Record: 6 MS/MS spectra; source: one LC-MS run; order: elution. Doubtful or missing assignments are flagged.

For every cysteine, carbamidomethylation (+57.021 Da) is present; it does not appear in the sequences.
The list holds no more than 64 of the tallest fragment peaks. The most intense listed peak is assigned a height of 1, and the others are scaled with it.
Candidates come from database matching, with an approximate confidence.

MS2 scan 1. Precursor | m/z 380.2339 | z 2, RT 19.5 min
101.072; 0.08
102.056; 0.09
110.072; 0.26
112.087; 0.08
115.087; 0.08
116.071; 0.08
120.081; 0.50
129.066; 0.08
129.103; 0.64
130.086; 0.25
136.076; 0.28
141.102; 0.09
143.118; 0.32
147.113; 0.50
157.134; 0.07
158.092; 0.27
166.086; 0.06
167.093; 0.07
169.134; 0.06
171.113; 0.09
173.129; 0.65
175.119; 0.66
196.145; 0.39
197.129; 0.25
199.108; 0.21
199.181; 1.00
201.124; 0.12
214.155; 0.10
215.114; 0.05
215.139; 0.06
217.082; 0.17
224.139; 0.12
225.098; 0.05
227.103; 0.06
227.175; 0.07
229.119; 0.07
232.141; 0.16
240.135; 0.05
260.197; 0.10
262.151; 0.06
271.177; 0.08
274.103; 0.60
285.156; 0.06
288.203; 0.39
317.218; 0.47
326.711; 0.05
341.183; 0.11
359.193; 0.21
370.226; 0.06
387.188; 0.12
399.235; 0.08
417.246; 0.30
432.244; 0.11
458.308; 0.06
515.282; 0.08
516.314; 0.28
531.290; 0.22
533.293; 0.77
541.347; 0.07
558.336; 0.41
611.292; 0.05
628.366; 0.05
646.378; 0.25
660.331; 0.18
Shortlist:
- LITDGIK [high, 98%]
Ion assignments: 199.18 is a2, 533.29 is y5, 129.10 is y1-H2O, 274.10 is TDG internal, 147.11 is y1, 317.22 is y3, 130.09 is y1-NH3, 646.38 is y6, 387.19 is ITDG internal, 432.24 is y4, 260.20 is y2, 515.28 is y5-H2O, 227.18 is b2, 628.37 is y6-H2O

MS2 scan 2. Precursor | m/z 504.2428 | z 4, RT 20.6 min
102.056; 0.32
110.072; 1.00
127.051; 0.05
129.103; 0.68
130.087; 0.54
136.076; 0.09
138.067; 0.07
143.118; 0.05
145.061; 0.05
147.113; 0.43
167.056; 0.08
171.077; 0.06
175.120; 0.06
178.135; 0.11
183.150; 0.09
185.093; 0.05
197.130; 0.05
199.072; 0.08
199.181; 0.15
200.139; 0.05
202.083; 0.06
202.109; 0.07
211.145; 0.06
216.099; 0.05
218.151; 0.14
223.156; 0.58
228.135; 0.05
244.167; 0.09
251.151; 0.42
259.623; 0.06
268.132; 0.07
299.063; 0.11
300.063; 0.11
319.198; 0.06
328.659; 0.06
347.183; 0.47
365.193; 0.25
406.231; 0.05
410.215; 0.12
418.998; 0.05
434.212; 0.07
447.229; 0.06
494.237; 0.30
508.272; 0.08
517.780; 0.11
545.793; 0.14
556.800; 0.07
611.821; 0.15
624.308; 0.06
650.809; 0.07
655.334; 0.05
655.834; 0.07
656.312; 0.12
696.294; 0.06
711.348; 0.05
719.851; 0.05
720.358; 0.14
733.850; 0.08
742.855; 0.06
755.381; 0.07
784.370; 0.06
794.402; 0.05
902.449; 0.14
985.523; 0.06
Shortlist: unidentified

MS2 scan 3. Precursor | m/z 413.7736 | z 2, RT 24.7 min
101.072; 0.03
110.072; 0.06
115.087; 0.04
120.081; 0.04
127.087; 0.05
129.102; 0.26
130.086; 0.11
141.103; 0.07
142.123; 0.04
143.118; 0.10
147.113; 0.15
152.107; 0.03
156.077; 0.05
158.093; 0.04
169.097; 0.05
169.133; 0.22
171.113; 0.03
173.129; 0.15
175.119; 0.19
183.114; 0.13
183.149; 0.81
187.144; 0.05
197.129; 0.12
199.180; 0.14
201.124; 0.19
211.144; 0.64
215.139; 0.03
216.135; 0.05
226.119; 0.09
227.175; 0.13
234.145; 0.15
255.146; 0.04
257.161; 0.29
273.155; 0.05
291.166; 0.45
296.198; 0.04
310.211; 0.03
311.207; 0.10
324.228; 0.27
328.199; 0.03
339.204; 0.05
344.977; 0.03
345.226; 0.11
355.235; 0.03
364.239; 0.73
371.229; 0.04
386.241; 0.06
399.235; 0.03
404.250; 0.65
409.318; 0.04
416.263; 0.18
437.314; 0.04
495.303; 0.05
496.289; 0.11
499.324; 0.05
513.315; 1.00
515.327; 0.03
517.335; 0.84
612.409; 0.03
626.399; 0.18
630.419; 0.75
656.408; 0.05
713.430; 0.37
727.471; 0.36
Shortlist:
- VPLILGSK [high, 99%]
Ion assignments: 517.34 is y5, 183.15 is PL-CO internal, 630.42 is y6, 364.24 is y7++, 404.25 is y4, 211.14 is PL internal, 291.17 is y3, 727.47 is y7, 324.23 is PLI internal, 129.10 is y1-H2O, 169.13 is a2, 147.11 is y1, 234.15 is y2, 199.18 is LI-CO internal, 227.18 is LI internal, 197.13 is b2, 130.09 is y1-NH3, 143.12 is LG-CO internal, 386.24 is y4-H2O, 499.32 is y5-H2O, 273.16 is y3-H2O, 216.14 is y2-H2O, 371.23 is ILGS internal, 437.31 is PLIL internal, 171.11 is LG internal, 612.41 is y6-H2O, 310.21 is b3, 355.24 is y7-H2O++

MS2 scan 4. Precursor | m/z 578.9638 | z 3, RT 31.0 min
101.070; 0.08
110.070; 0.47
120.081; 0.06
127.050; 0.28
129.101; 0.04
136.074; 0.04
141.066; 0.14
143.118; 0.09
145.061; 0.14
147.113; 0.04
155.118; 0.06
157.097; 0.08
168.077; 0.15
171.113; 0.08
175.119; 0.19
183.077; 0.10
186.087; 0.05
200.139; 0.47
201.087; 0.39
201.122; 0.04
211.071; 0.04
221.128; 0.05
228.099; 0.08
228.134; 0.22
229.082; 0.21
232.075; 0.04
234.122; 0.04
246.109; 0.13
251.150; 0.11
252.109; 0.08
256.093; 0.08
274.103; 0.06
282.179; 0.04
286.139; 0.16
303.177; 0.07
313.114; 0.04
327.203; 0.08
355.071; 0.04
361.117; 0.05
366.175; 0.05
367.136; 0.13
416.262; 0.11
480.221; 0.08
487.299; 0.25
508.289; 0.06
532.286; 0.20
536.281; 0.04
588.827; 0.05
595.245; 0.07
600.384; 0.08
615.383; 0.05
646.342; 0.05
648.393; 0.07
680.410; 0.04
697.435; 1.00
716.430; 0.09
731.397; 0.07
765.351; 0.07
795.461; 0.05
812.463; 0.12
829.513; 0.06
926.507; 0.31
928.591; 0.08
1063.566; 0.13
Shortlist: unidentified

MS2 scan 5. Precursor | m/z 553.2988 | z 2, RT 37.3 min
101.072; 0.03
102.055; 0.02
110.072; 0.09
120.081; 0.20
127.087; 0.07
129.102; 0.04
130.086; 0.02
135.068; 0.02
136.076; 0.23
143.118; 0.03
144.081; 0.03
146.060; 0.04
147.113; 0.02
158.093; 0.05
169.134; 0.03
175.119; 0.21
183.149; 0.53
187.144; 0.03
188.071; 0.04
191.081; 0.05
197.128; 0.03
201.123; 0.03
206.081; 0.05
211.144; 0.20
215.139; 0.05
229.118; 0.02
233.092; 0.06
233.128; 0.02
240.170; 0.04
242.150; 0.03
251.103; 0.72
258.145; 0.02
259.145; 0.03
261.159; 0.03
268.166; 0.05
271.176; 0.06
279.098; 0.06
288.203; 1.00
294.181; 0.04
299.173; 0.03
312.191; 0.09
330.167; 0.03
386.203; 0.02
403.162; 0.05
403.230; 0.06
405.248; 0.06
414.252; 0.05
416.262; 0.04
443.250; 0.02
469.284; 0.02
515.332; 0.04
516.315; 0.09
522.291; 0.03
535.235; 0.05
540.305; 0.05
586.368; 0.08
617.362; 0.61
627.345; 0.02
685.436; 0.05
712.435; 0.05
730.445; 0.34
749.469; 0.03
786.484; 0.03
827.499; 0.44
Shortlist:
- DYPLTLDLR [high, 99%]
Ion assignments: 288.20 is y2, 251.10 is a2, 617.36 is y5, 183.15 is PL-CO internal, 827.50 is y7, 730.45 is y6, 136.08 is imm Y, 175.12 is y1, 211.14 is PL internal, 312.19 is PLT internal, 516.32 is y4, 403.23 is y3, 271.18 is y2-NH3, 279.10 is b2, 405.25 is y7-H2O++, 540.31 is PLTLD internal, 712.44 is y6-H2O, 414.25 is y7++, 215.14 is LT internal, 158.09 is y1-NH3, 294.18 is PLT-H2O internal, 330.17 is TLD internal, 187.14 is LT-CO internal, 201.12 is LD-CO internal, 197.13 is LT-H2O internal, 386.20 is y3-NH3, 229.12 is LD internal, 443.25 is LTLD internal

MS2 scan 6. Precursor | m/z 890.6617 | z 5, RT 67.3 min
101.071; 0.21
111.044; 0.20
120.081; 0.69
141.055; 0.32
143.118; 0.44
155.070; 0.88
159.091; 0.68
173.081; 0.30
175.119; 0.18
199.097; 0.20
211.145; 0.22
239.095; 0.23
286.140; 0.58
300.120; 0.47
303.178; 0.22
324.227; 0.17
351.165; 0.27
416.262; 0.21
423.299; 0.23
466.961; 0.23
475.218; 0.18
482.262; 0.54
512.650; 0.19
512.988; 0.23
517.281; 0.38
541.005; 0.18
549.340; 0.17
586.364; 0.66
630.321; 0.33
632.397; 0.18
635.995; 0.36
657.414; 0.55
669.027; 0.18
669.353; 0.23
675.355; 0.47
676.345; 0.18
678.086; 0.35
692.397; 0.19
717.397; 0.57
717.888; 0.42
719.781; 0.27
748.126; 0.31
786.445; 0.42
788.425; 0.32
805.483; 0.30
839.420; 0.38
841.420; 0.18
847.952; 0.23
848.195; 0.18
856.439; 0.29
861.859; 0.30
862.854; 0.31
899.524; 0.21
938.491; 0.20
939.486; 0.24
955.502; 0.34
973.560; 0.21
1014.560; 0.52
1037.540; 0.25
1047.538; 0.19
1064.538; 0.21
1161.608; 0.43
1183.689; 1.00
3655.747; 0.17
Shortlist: unidentified

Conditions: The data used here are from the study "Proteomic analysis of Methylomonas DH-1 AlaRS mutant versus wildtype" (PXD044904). Sample from Methylomonas sp. The sample: strain: DH-1; material: cells; medium: nitrate mineral salts medium with 20% methane. The protease here was trypsin. Instrument and fragmentation method: Q Exactive Plus, HCD.